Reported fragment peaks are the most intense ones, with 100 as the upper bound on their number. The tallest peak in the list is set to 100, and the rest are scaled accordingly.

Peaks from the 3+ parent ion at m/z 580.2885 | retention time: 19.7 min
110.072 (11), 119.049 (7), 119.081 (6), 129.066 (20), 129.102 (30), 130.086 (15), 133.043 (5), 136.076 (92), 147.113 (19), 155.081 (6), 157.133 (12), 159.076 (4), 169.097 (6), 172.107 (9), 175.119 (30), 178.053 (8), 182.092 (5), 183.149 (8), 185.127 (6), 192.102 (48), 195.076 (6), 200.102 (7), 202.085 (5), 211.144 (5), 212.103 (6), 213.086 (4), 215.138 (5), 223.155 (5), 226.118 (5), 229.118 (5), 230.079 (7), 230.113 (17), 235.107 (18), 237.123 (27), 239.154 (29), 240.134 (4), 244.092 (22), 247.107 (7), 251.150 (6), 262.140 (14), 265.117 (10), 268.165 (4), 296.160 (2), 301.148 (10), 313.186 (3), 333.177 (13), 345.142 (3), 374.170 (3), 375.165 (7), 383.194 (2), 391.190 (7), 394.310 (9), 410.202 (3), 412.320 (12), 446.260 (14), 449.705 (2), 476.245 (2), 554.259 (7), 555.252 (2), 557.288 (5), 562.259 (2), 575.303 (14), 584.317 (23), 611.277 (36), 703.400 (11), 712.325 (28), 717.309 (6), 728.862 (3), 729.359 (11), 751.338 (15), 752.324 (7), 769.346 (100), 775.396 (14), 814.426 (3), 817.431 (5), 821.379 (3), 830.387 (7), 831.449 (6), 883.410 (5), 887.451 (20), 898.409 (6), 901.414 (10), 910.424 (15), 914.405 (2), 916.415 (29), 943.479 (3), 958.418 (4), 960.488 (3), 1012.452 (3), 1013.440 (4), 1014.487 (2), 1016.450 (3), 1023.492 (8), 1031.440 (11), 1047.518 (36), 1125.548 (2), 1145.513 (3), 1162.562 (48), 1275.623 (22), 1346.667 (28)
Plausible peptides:
1) YTQAIDSEQKEIADK, near certain, 99%
Modifications: none; Molecular formula: C74H119N19O29; Matched intensity: 37%; Protein: ATP synthase subunit d, mitochondrial (LOC410557, A0A7M7GTN2); Position in protein: 84-98
Assigned peaks: y1-H2O (129.102); y1-NH3 (130.086); immonium Y (136.076); y1 (147.113); a2 (237.123); b2-H2O (247.107); y2 (262.140); b2 (265.117); internal TQA (301.148); internal QAI (313.186); y3 (333.177); internal SEQ (345.142); b3-H2O (375.165); y4 (446.260); y5-H2O (557.288); y5 (575.303); y6 (703.400); y13-H2O²⁺ (728.862); y13-NH3²⁺ (729.359); y7-NH3 (814.426); y7 (831.449); y8-NH3 (943.479); y8 (960.488); y9 (1047.518); y10-NH3 (1145.513); y10 (1162.562); y11 (1275.623); y12 (1346.667)

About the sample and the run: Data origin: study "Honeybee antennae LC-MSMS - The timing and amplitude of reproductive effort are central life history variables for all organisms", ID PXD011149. Source organism: Apis mellifera. Protease for the digest: trypsin. For these measurements the instrument was Q Exactive.